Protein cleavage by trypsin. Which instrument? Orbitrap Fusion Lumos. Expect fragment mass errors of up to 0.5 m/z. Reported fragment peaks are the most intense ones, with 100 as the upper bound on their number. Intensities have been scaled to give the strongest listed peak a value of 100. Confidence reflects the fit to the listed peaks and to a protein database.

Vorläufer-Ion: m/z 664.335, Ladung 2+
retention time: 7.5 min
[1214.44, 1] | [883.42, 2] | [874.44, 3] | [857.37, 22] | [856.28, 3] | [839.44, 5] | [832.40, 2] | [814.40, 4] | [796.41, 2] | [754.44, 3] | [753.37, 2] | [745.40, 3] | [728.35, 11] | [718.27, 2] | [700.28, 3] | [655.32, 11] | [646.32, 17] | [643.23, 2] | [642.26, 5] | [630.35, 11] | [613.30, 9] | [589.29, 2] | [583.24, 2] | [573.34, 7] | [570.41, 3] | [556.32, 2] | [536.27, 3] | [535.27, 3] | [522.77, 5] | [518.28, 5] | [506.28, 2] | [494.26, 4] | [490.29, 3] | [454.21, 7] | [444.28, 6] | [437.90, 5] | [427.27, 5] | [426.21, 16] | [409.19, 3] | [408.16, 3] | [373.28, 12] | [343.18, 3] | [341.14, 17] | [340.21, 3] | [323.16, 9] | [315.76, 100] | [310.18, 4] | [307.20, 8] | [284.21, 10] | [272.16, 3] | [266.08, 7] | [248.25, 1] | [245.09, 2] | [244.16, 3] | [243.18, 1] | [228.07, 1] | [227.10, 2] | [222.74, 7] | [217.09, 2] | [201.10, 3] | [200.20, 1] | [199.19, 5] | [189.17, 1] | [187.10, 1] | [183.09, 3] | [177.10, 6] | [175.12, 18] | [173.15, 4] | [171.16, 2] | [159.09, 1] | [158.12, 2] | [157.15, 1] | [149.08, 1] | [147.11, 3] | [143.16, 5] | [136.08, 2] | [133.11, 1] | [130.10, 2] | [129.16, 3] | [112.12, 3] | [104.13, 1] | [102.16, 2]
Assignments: 175.12 is y1+; 444.28 is y3+; 573.34 is y4+; 630.35 is y5+; 745.40 is y6+; 373.28 is y6++; 874.44 is y7+; 437.90 is y7++; 494.26 is y8++; 522.77 is y9++; 112.12 is b1+; 183.09 is b2+; 284.21 is b3+; 341.14 is b4+; 454.21 is b5+; 583.24 is b6+; 613.30 is y5-NH3+; 728.35 is y6-NH3+; 857.37 is y7-NH3+; 266.08 is b3-H2O+; 323.16 is b4-H2O+; 426.21 is a5+; 655.32 is precursor-H2O++
Hits:
1. [Gln->pyro-Glu]-QATGIEDGELRR	secure, 99%
Mods: cyclisation to pyroglutamate on the N-terminus
Share of listed intensity explained: 43%
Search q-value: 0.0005
Neutral mass: 1326.655 Da
Order taken from the database: L10-R11